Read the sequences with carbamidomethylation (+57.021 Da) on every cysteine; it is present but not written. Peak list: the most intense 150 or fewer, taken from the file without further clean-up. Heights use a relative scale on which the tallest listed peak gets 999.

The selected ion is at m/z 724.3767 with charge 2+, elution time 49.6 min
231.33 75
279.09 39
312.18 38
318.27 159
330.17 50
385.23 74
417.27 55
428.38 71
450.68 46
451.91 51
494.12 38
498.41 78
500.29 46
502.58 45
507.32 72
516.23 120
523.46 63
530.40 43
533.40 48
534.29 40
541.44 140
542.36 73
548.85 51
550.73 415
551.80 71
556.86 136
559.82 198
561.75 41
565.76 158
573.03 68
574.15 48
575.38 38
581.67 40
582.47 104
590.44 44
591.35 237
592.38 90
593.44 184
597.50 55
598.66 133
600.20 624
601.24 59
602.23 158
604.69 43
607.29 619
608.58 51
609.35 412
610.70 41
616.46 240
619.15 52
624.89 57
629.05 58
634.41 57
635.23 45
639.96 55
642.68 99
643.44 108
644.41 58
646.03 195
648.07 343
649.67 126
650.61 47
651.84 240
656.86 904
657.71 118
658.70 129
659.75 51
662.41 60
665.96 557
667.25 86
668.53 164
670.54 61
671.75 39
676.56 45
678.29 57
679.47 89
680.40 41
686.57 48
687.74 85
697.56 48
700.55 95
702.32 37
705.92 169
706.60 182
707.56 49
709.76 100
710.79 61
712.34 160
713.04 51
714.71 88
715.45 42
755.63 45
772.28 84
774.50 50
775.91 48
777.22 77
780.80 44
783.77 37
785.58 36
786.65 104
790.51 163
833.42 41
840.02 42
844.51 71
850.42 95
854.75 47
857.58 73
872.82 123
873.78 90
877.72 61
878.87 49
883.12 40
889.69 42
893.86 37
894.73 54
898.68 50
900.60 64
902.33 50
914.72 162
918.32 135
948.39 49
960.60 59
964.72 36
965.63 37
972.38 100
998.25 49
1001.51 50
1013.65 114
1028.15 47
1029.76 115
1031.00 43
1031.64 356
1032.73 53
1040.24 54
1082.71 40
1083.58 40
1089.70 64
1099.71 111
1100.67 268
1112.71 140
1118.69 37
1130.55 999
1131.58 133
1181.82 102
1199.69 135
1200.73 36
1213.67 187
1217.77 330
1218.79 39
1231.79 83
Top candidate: ESMADGAQKIVSLV [0.99]
Mods: none
Molecular formula: C61H106N16O22S
Precursor error: +0.0 ppm
Matched intensity: 36%
From protein: Succinate--CoA ligase [ADP-forming] subunit beta (sucC, P80886)
Position in protein: 372-385
Organism: Bacillus subtilis
Neutral mass: 1446.739 Da
Specificity: one end was not made by the enzyme
Residues the ladder does not order: E1-S2
Peak labels: 231.33 -> y2, 318.27 -> y3, 330.17 -> b3-18, 417.27 -> y4, 516.23 -> b5-18, 530.40 -> y5, 550.73 -> y11^2+, 591.35 -> b6, 592.38 -> b6 isotope, 609.35 -> b12^2+, 616.46 -> y12^2+, 658.70 -> y6, 659.75 -> y6 isotope, 662.41 -> b7, 665.96 -> b13^2+, 772.28 -> b8-18, 786.65 -> y7, 790.51 -> b8, 857.58 -> y8, 900.60 -> b9-18, 914.72 -> y9, 1013.65 -> b10-18, 1029.76 -> y10, 1031.64 -> b10, 1032.73 -> b10 isotope, 1082.71 -> y11-18, 1100.67 -> y11, 1112.71 -> b11-18, 1130.55 -> b11, 1131.58 -> b11 isotope, 1199.69 -> b12-18, 1217.77 -> b12, 1218.79 -> b12 isotope, 1231.79 -> y12

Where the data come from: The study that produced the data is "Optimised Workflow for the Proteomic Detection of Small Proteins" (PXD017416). This sample is of Bacillus subtilis subsp. subtilis str. 168 origin. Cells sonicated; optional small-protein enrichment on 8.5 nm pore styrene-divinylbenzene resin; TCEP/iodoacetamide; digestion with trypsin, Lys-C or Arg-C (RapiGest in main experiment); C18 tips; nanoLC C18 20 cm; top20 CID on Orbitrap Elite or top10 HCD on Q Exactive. Recorded for this sample: strain: 168 trp+; material: cells (intracellular proteins); extract: Arg-C digest; method: LTQ Orbitrap Elite, CID. The protease here was trypsin. Method used for fragmentation: CID. Fragment masses are of low resolution, good to about 0.5 m/z.